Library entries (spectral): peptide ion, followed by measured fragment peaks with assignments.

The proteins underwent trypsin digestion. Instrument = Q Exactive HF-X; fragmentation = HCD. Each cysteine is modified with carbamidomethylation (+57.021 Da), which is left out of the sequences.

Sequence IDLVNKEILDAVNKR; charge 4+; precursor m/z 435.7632
120.083: 67;
129.104: 29;
130.089: 6;
143.120: 18;
147.115: 18;
157.136: 6;
158.095: 18 (y1-17);
166.089: 90;
171.115: 10;
175.122: 27 (y1);
183.116: 10;
185.168: 100;
186.090: 16;
199.184: 20;
201.126: 72 (a2);
213.163: 33;
215.143: 4;
226.122: 7;
227.179: 9;
229.122: 43 (b2);
243.149: 9;
258.671: 4 (y4^2);
260.201: 24;
265.158: 7;
270.184: 6;
294.189: 24 (y5^2);
294.662: 10;
299.176: 15;
300.945: 5;
303.182: 7;
342.208: 5 (b3);
345.231: 7;
351.703: 11 (y6^2);
361.717: 6;
365.224: 5;
371.236: 5 (internal KEI);
372.193: 4 (internal NKE);
396.231: 4;
400.239: 4 (y3-17);
405.236: 10;
408.246: 12 (y7^2);
416.268: 12;
417.264: 27 (y3);
428.251: 5;
433.923: 6 (y11^3);
458.315: 16;
461.779: 15;
464.789: 4 (y8^2);
466.948: 11 (y12^3);
471.262: 4 (internal VNKE);
486.300: 29;
487.305: 30;
504.642: 9 (y13^3);
508.296: 4;
516.333: 13 (y4);
519.301: 8;
529.308: 6 (y9^2);
542.985: 19 (y14^3);
544.336: 8;
546.832: 40;
571.401: 35;
584.351: 6 (y10-18^2);
585.366: 8;
587.372: 22 (y5);
588.326: 11;
589.319: 5;
593.361: 12 (y10^2);
596.370: 10;
600.392: 6;
606.333: 15;
607.361: 15;
628.376: 5;
641.869: 5 (y11-17^2);
642.365: 6;
643.317: 17;
650.382: 24 (y11^2);
658.399: 10;
659.391: 9;
670.366: 4;
677.410: 9;
684.488: 18;
687.402: 11;
688.387: 6;
697.434: 4;
699.377: 11;
699.917: 23 (y12^2);
702.399: 38 (y6);
705.403: 21;
713.397: 5;
722.428: 7;
756.399: 10;
765.510: 4;
809.464: 17;
812.466: 15 (b7);
815.484: 18 (y7);
833.461: 6;
922.548: 9;
928.571: 9 (y8);
1028.624: 4;
1057.613: 6 (y9)
Match probability: 99%